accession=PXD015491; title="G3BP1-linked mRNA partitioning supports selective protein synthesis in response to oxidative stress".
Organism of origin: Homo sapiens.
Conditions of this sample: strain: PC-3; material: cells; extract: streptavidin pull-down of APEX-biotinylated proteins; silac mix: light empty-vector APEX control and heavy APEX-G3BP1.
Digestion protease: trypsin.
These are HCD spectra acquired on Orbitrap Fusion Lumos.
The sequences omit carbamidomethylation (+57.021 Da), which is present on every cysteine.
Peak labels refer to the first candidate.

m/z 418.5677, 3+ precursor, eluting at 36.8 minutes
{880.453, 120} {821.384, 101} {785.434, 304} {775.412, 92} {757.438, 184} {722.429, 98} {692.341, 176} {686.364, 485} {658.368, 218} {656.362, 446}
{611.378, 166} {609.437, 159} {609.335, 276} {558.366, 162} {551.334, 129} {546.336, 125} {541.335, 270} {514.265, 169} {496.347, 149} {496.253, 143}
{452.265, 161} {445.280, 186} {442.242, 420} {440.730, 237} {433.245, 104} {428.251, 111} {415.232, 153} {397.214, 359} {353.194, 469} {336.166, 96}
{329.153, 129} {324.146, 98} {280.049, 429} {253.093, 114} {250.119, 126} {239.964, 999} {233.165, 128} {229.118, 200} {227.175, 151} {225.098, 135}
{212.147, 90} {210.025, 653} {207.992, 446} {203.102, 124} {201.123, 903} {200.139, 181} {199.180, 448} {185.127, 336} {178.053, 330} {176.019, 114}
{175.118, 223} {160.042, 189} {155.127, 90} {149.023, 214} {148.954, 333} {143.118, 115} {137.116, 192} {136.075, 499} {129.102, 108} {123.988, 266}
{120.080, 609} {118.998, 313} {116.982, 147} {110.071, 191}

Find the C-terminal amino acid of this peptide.
The residue is arginine (R).

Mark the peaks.
imm H 110.07; imm F 120.08; y1+ 185.13; a2+ 199.18; b2+ 227.18; y7++ 397.21; y4+ 428.25; y8++ 440.73; y9++ 514.27; y5+ 541.34; y6+ 656.36; y7-H2O+ 775.41; y8+ 880.45

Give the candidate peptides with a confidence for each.
LLFSHDLVSGR[Label:13C(6)15N(4)]
Confidence: 99%